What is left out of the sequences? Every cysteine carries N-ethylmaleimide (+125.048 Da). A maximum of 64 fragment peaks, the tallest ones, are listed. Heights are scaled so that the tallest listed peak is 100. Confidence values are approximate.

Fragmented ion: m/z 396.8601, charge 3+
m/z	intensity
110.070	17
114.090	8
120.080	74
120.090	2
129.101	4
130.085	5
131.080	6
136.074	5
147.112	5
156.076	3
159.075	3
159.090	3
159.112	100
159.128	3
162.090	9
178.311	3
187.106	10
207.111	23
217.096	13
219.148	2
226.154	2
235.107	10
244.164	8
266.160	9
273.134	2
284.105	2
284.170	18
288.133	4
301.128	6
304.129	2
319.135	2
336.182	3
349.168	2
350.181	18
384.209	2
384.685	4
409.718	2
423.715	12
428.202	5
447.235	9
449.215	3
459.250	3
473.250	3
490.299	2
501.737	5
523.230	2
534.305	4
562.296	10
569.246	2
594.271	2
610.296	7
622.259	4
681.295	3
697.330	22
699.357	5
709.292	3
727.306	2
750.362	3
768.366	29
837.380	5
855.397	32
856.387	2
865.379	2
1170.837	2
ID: SVFSASYYHK
How sure: almost certain
Also possible: none
Modified residues: none
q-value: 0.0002
Observed mass: 1187.558 Da
Fragment assignments: 147.11 y1, 284.17 y2, 447.24 y3, 610.30 y4, 697.33 y5, 349.17 y5(2+), 768.37 y6, 384.69 y6(2+), 855.40 y7, 428.20 y7(2+), 501.74 y8(2+), 187.11 b2, 129.10 y1-18, 130.09 y1-17, 266.16 y2-18, 750.36 y6-18, 837.38 y7-18, 159.11 a2, 131.08 SA-28 internal, 159.08 SA internal, 207.11 FS-28 internal, 217.10 FS-18 internal, 235.11 FS internal, 273.13 YH-28 internal, 301.13 YH internal, 110.07 imm H, 120.08 imm F, 136.07 imm Y

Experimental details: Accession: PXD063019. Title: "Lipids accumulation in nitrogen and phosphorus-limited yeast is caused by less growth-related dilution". Organisms in this study: Yarrowia lipolytica and Rhodotorula toruloides. Conditions of this sample: strain: IFO0880; material: cells; method: label-free data-dependent acquisition, Orbitrap Fusion Lumos. The peptides come from proteins digested with trypsin. Fragment ions were generated by HCD.